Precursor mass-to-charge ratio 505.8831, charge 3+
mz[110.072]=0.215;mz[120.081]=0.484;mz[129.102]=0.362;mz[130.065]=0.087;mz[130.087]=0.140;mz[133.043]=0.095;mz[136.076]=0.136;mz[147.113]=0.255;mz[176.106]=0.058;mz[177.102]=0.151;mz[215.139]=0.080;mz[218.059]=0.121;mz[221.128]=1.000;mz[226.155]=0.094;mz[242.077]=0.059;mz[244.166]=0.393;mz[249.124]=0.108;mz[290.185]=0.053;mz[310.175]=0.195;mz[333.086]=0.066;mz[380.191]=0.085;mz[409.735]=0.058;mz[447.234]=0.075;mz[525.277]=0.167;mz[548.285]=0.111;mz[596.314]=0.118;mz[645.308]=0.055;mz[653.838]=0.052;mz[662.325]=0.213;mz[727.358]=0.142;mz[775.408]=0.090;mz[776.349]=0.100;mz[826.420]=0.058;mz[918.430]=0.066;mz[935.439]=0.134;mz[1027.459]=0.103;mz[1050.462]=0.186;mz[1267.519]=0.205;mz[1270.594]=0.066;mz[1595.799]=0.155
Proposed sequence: TFGC(cam)DC(cam)LNTHYK (high, 99%)
Modifications: carbamidomethylation on C4 and carbamidomethylation on C6 | Molecular formula: C64H94N18O21S2 | Calculated mass: 1514.6282 Da | Precursor error: -0.5 ppm | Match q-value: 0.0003 | From protein: Neurexin-4 (NEMVEDRAFT_v1g240263, A7RRW5) | Residues the ladder does not order: T1-F2, G3-C4
Marked peaks:
mz,ion
110.072,immonium H
120.081,immonium F
129.102,y1-H2O+
130.087,y1-NH3+
133.043,immonium C(cam)
136.076,immonium Y
147.113,y1+
218.059,int(GC(cam))
221.128,a2+
249.124,b2+
310.175,y2+
333.086,int(GC(cam)D)
447.234,y3+
548.285,y4+
662.325,y5+
775.408,y6+
935.439,y7+
1050.462,y8+
1267.519,y10+

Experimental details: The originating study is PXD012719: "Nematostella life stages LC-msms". The analysed material came from Nematostella vectensis. Proteolysis was carried out with trypsin. The peptides were measured on Q Exactive. Fragments with a clear isotope pattern were recalculated as singly charged ions.